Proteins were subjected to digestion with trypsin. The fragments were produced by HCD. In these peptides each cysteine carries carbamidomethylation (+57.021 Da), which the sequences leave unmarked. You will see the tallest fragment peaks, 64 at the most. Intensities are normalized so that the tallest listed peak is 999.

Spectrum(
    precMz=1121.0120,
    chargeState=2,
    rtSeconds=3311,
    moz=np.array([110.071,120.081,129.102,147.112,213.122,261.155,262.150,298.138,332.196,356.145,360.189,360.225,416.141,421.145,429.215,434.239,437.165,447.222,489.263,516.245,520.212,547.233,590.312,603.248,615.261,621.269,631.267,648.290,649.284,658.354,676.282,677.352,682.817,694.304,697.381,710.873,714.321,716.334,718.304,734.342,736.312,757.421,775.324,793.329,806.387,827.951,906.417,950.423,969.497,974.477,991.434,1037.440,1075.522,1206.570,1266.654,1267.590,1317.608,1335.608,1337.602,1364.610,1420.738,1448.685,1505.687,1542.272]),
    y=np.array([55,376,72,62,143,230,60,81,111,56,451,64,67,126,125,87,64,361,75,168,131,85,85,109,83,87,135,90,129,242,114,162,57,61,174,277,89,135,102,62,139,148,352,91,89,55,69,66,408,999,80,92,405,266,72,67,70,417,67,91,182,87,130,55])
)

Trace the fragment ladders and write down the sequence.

The precursor at m/z 1121.0120, charge 2+, has a neutral mass of 2240.009 Da.

y ions in order from the C-terminus, measured from water plus a proton (19.018):
y1 147.112: +128.094 = K
y2 261.155: +114.043 = N
y3 360.225: +99.070 = V
y4 489.263: +129.038 = E
y5 590.312: +101.049 = T
y6 677.352: +87.040 = S
y7 806.387: +129.035 = E
y9 974.477: +168.090 = perhaps A + P (order unknown)
y10 1075.522: +101.045 = T
y11 1206.570: +131.048 = M
y12 1335.608: +129.038 = E
y13 1448.685: +113.077 = L/I
From the final y ion to the whole peptide (MH+): 792.33 = residues left unassigned

Start at 1.007 (a proton) and follow the b series from the N-terminus:
b 213.122: +212.115 = residues left unassigned
b 360.189: +147.067 = F
b 447.222: +87.033 = S
b 649.284: +202.062 = perhaps A + M, or D + S (order unknown)
b 736.312: +87.028 = S
b 793.329: +57.017 = G
b 906.417: +113.088 = L/I
b 1364.610: +458.193 = residues left unassigned

Joining the ladders at b 1364.610 and y 974.477: 97.06 = P
Joining the ladders at b 1364.610 and y 806.387: 71.03 = A

These singly charged ions give only part of the sequence: [gap 212.115]FS[gap 202.062]SGLEMTPAESTEVNK. I and L are not distinguished.

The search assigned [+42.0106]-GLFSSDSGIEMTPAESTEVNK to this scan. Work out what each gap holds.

[+42.0106]-GL accounts for the 212.115 gap (calc. 212.116).
SD accounts for the 202.062 gap (calc. 202.059).
Calculated mass 2240.015 Da; observed 2240.009 Da.

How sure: 0.99
Explained peaks: y1 at 147.112 | y2 at 261.155 | y3 at 360.225 | y4 at 489.263 | y5 at 590.312 | y6 at 677.352 | y7 at 806.387 | y9 at 974.477 | y10 at 1075.522 | y11 at 1206.570 | y12 at 1335.608 | y13 at 1448.685 | b2 at 213.122 | b3 at 360.189 | b4 at 447.222 | b6 at 649.284 | b7 at 736.312 | b8 at 793.329 | b9 at 906.417 | b13 at 1364.610 | y1-H2O at 129.102 | y12-H2O at 1317.608 | y13-NH3(2+) at 716.334 | b4-H2O at 429.215 | b5-H2O at 516.245 | b6-H2O at 631.267 | b7-H2O at 718.304 | b8-H2O at 775.324 | a3 at 332.196 | internal PAE at 298.138 | internal FSSD at 437.165 | internal PAESTE at 615.261 | imm(F) at 120.081